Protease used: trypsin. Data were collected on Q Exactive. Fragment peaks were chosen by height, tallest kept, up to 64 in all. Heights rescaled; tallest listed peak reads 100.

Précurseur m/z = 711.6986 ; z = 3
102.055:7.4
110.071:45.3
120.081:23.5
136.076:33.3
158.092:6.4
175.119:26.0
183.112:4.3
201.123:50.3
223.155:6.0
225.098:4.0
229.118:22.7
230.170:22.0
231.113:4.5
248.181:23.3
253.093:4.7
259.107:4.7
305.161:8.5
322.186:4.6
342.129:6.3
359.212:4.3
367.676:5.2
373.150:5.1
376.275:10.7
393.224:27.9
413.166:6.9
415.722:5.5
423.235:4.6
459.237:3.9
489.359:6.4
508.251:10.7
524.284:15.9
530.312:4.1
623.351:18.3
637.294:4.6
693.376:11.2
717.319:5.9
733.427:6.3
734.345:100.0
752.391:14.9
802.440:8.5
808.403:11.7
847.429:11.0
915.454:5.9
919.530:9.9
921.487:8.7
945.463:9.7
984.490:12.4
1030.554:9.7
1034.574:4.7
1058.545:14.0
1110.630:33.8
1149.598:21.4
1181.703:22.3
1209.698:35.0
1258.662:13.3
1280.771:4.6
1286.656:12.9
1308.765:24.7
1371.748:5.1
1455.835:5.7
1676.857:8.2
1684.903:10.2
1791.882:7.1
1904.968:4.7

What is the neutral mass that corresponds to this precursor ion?
2132.074 Da, i.e. (m/z − 1.00728) × 3.

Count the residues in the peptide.
The peptide is 16 residues long.

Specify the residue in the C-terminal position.
Arginine [R].

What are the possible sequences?
DILDGK[+229.1629]YDHIPEDAFR, secure

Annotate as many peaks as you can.
y1: 175.119
y2: 322.186
y3: 393.224
y4: 508.251
y5: 637.294
y6: 734.345
y6^2: 367.676
y7: 847.429
y8: 984.490
y12: 1676.857
y13: 1791.882
y14: 1904.968
b2: 229.118
b7: 1034.574
b8: 1149.598
b9: 1286.656
y1-NH3: 158.092
y2-NH3: 305.161
y6-NH3: 717.319
a2: 201.123
a9: 1258.662
internal DH-CO: 225.098
internal DH: 253.093
internal PED: 342.129
internal PEDA: 413.166
internal DGK[+229.1629]: 530.312
internal DGK[+229.1629]Y: 693.376
immonium E: 102.055
immonium H: 110.071
immonium F: 120.081
immonium Y: 136.076
intact tag: 230.170

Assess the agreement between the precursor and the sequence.
Referenced to the computed m/z of 711.6987, the error is -0.1 ppm.

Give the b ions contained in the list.
b2, b7, b8 and b9.